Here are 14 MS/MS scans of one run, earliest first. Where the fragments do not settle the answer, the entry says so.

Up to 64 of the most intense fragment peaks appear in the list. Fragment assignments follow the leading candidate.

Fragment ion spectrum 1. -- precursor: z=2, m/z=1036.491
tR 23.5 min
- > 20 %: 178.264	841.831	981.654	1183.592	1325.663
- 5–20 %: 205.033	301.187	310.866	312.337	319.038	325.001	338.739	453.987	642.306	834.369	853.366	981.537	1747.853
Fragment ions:
301.187  y(3)+
642.306  y(6)+
1183.592  y(12)+
1325.663  y(14)+
Top candidate: GEGTTATEAAPATGSKPDEPGK - 60%
Measured neutral mass: 2070.967 Da

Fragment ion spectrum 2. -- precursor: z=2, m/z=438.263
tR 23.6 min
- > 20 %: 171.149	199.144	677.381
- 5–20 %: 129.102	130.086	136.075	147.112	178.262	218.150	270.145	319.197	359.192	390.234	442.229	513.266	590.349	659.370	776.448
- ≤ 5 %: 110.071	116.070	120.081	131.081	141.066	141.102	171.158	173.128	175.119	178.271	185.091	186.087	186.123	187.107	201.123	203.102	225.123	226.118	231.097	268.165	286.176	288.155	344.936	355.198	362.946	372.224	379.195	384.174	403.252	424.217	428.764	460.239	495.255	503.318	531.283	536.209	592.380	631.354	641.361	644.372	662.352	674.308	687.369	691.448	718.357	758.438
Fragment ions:
147.112  y(1)+
218.150  y(2)+
319.197  y(3)+
390.234  y(4)+
503.318  y(5)+
590.349  y(6)+
677.381  y(7)+
776.448  y(8)+
199.144  b(2)+
286.176  b(3)+
129.102  y(1)-H2O+
130.086  y(1)-NH3+
201.123  y(2)-NH3+
372.224  y(4)-H2O+
187.107  y(4)-NH3++
659.370  y(7)-H2O+
758.438  y(8)-H2O+
268.165  b(3)-H2O+
355.198  b(4)-H2O+
171.149  a(2)+
270.145  SSL-H2O internal
288.155  SSL internal
359.192  SSLA internal
Top candidate: VVSSLATAK - 99%
Chemical formula: C38H70N10O13
Intensity explained: 75%
From protein: Serine/threonine-protein kinase DCLK1 (DCLK1, A0A2I3MD97)
Measured neutral mass: 874.511 Da
Residues the ladder does not order: none

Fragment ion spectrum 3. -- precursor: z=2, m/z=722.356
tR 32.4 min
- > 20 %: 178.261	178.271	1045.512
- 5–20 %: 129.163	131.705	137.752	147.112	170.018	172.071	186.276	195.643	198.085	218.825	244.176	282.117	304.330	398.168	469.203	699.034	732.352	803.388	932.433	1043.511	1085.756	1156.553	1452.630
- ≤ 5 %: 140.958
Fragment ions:
147.112  y(1)+
732.352  y(7)+
803.388  y(8)+
932.433  y(9)+
1045.512  y(10)+
172.071  b(2)+
1156.553  y(11)-NH3+
Top candidate: GNVQLEAGEDVGQK - 90%
Chemical formula: C59H98N18O24
Intensity explained: 28%
From protein: Kinase (ITPKA, A0A096NTN1)
Measured neutral mass: 1442.697 Da
Residues the ladder does not order: G1-N2, V3-Q4, G8-Q13

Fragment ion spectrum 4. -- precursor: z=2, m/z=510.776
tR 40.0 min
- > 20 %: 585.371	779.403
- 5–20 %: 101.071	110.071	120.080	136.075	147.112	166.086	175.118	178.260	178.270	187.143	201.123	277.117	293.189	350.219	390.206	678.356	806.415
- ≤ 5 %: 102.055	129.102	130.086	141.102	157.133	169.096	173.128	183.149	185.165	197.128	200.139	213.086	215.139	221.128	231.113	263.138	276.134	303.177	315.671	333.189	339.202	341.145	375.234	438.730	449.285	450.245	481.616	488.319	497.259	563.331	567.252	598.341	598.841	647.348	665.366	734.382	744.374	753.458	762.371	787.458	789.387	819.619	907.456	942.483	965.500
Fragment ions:
175.118  y(1)+
303.177  y(2)+
450.245  y(3)+
563.331  y(4)+
678.356  y(5)+
806.415  y(6)+
907.456  y(7)+
215.139  b(2)+
789.387  y(6)-NH3+
197.128  b(2)-H2O+
187.143  a(2)+
101.071  Imm-Q
120.080  Imm-F
Top candidate: ITQDIFQR - 90%
Chemical formula: C45H73N13O14
Intensity explained: 16%
From protein: Methionine--tRNA ligase, cytoplasmic (MARS1, A0A096MU73)
Measured neutral mass: 1019.537 Da
Residues the ladder does not order: none
Likely also present: VLHVSENPAPLTVR, charge 3, m/z 511.29; its peaks: b(3)+ 350.219, y(3)+ 375.234, b(4)+ 449.285, y(4)+ 488.319, y(5)+ 585.371, y(7)+ 753.458, b(7)+ 779.403

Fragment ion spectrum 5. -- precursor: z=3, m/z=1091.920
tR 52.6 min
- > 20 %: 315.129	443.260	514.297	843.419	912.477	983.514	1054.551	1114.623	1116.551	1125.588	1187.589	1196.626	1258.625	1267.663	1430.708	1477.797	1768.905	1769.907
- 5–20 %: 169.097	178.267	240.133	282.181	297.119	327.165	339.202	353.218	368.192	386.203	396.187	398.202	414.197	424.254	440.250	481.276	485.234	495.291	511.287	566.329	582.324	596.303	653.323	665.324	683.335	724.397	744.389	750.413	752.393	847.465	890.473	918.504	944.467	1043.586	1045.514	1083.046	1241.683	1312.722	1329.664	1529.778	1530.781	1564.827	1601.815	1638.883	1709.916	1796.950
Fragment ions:
443.260  y(4)+
514.297  y(5)+
744.389  y(7)+
912.477  y(9)+
983.514  y(10)+
1054.551  y(11)+
1125.588  y(12)+
1196.626  y(13)+
1267.663  y(14)+
1477.797  y(16)+
1564.827  y(17)+
169.097  b(2)+
750.413  b(8)+
847.465  b(9)+
918.504  b(10)+
1114.623  b(12)+
1312.722  b(14)+
1638.883  b(18)+
1709.916  b(19)+
1796.950  b(20)+
890.473  b(20)-NH3++
240.133  AAP internal
282.181  PLA internal
327.165  PTGA internal
353.218  PLAA internal
368.192  APQA internal
398.202  PTGAA internal
424.254  KPTP internal
481.276  PPASK internal
485.234  PTGAAS internal
495.291  PLAAAA internal
582.324  PASKPT internal
Top candidate: APPASKPTPAPVPTPTGAASPLAAAAAPATEAPQAK - 99%
Chemical formula: C146H237N39O46
Intensity explained: 55%
From protein: Neural cell adhesion molecule 1 (NCAM1, A0A2I3NI70)
Measured neutral mass: 3272.738 Da
Residues the ladder does not order: A1-P2, P3-T8, P11-V12, P13-T14, P15-A18, P21-L22, P28-A29, T30-E31, P33-K36

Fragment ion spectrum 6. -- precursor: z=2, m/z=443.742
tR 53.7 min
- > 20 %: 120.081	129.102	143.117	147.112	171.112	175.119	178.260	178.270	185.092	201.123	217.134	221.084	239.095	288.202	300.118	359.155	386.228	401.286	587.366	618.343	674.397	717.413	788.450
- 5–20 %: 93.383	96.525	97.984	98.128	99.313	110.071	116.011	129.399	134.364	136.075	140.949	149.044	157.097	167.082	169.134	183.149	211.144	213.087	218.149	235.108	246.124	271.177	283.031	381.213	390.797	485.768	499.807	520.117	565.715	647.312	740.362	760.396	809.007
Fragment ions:
175.119  y(1)+
288.202  y(2)+
401.286  y(3)+
587.366  y(4)+
674.397  y(5)+
386.228  y(6)++
213.087  b(2)+
300.118  b(3)+
271.177  y(2)-NH3+
185.092  a(2)+
Top candidate: DPSWIIR - 99%
Chemical formula: C41H63N11O11
Intensity explained: 25%
From protein: Pitrilysin metallopeptidase 1 (PITRM1, A0A096P389)
Measured neutral mass: 885.469 Da
Residues the ladder does not order: none

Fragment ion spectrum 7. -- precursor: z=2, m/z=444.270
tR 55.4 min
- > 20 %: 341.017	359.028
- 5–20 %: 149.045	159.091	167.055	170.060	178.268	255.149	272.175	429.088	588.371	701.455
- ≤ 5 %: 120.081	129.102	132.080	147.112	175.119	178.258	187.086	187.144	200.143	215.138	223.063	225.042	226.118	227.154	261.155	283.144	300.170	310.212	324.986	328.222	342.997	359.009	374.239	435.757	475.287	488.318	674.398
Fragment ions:
147.112  y(1)+
261.155  y(2)+
374.239  y(3)+
475.287  y(4)+
588.371  y(5)+
701.455  y(6)+
300.170  b(2)+
129.102  y(1)-H2O+
272.175  a(2)+
435.757  precursor-NH3++
159.091  Imm-W
Top candidate: WLITLNK - 99%
Chemical formula: C43H70N10O10
Intensity explained: 19%
From protein: Eukaryotic translation initiation factor 4E (EIF4E, A0A8I5NTC1)
Measured neutral mass: 886.525 Da
Residues the ladder does not order: none

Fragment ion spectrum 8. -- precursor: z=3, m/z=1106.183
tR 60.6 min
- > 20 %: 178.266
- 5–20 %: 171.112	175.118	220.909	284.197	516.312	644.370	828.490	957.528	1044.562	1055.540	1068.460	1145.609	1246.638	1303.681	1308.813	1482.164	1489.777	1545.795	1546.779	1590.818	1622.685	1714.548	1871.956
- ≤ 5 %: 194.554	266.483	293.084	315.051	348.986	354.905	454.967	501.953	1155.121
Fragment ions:
175.118  y(1)+
516.312  y(4)+
644.370  y(5)+
828.490  y(7)+
957.528  y(8)+
1044.562  y(9)+
1145.609  y(10)+
1303.681  y(12)+
1545.795  y(15)+
171.112  b(2)+
284.197  b(3)+
Top candidate: AVLASM[+15.9949]DNENM[+15.9949]HTPDIGGQGTTSEAIQDIIR - 90%
Chemical formula: C135H222N40O53S2
Intensity explained: 31%
From protein: Isocitrate dehydrogenase [NAD] subunit, mitochondrial (IDH3G, A0A2I3M9J2)
Measured neutral mass: 3315.527 Da
Residues the ladder does not order: A1-V2, A4-I16, G17-Q19, G20-T21, A25-I26, D28-I30

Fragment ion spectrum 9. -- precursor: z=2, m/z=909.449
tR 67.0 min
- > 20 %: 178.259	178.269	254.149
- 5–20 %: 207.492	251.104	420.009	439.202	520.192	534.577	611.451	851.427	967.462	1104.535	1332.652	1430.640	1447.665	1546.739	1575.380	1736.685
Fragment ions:
967.462  y(8)+
1104.535  y(9)+
1332.652  y(11)+
1447.665  y(12)+
1546.739  y(13)+
851.427  b(8)+
1430.640  b(13)+
254.149  b(3)-H2O+
Top candidate: ASIVDDIHSTFDELQK - 90%
Chemical formula: C79H124N20O29
Intensity explained: 27%
From protein: Tripartite motif-containing protein 2 (TRIM2, A0A2I3N4T3)
Measured neutral mass: 1816.883 Da
Residues the ladder does not order: A1-I3, D6-I7, S9-E13, L14-K16

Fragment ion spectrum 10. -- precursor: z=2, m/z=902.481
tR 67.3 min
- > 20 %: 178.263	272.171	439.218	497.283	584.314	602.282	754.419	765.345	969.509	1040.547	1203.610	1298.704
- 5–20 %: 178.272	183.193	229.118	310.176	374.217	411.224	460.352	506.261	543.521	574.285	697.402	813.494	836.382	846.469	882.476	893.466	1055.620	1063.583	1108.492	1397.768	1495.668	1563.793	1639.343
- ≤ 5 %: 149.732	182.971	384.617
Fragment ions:
374.217  y(3)+
813.494  y(7)+
1055.620  y(9)+
1298.704  y(11)+
1397.768  y(12)+
506.261  b(4)+
697.402  y(6)-NH3+
Top candidate: DYKVDQEIVNIIQAR - 90%
Chemical formula: C79H130N22O26
Intensity explained: 9%
From protein: NADH dehydrogenase [ubiquinone] 1 beta subcomplex subunit 10 (NDUFB10, A0A096NKY8)
Measured neutral mass: 1802.947 Da
Residues the ladder does not order: D1-K3, D5-Q6, E7-I8, V9-I12, Q13-R15

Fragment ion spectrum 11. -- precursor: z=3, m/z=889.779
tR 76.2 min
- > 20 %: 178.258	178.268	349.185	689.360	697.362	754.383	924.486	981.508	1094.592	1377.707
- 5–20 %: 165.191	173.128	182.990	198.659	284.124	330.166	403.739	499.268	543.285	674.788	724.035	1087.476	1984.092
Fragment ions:
543.285  y(5)+
697.362  y(7)+
349.185  y(7)++
754.383  y(8)+
924.486  y(10)+
981.508  y(11)+
1094.592  y(12)+
1377.707  y(15)+
689.360  y(15)++
330.166  b(3)+
173.128  a(2)+
284.124  PGE internal
Top candidate: SIELDGTFVGAEAPGELGGLGPGPAEAR - 90%
Chemical formula: C116H183N31O41
Intensity explained: 61%
From protein: Solute carrier family 8 member A2 (SLC8A2, A0A0A0MXD4)
Measured neutral mass: 2666.315 Da
Residues the ladder does not order: S1-E3, L4-A13, P14-E16, G19-L20, P22-G23, P24-R28

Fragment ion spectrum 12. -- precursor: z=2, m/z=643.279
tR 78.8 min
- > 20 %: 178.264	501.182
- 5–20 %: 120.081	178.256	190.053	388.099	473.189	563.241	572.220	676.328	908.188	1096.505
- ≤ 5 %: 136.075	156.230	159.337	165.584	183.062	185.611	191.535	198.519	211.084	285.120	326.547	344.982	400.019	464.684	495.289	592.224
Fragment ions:
563.241  y(5)+
676.328  y(6)+
1096.505  y(9)+
190.053  b(1)+
592.224  b(4)-H2O+
120.081  Imm-F
Top candidate: [+42.0106]-M[+15.9949]FSWLGTDDR - 90%
Chemical formula: C56H80N14O19S
Intensity explained: 16%
From protein: EH domain containing 3 (EHD3, A0A096MQ79)
Measured neutral mass: 1284.543 Da
Residues the ladder does not order: F2-W4, G6-R10

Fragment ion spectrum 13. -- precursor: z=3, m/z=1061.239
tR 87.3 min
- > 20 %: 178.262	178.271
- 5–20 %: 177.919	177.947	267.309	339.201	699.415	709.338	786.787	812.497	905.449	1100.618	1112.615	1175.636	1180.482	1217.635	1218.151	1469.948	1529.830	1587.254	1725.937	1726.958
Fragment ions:
699.415  y(6)+
812.497  y(7)+
1175.636  y(10)+
1529.830  y(14)+
1725.937  y(16)+
1217.635  y(24)++
1100.618  b(13)+
339.201  PAAV internal
Top candidate: AAPAPAAVVPPTGPGMAPVPTGVFTDIPISNIR - 60%
Measured neutral mass: 3180.695 Da

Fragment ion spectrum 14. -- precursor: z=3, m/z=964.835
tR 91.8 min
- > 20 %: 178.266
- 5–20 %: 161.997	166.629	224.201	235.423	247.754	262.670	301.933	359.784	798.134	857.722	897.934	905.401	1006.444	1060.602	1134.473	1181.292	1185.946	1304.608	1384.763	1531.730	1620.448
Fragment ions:
905.401  y(9)+
1006.444  y(10)+
1304.608  y(13)+
1531.730  y(16)+
1060.602  b(10)+
Top candidate: TPPPELLQALTTVGGIGQLTAAEEESGGR - 60%
Measured neutral mass: 2891.483 Da

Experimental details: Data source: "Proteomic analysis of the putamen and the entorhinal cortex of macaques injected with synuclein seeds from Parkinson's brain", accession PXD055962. Baboons were injected in the striatum with small or large alpha-synuclein proteopathic seeds purified from Parkinson's disease brains to study prion-like spreading in primates. Proteomics of the putamen (local) and entorhinal cortex (distant) was performed to assess temporal and spatial responses to seed injection. Putamen and entorhinal cortex patches lysed in RIPA; 5 µg protein short SDS-PAGE, in-gel trypsin digestion, peptide extraction; label-free LC-MS/MS on Orbitrap Fusion Lumos. Conditions of this sample: organism: Papio (baboon). Proteolysis: trypsin. The fragmentation method was HCD, and the measurements were made on Orbitrap Fusion Lumos.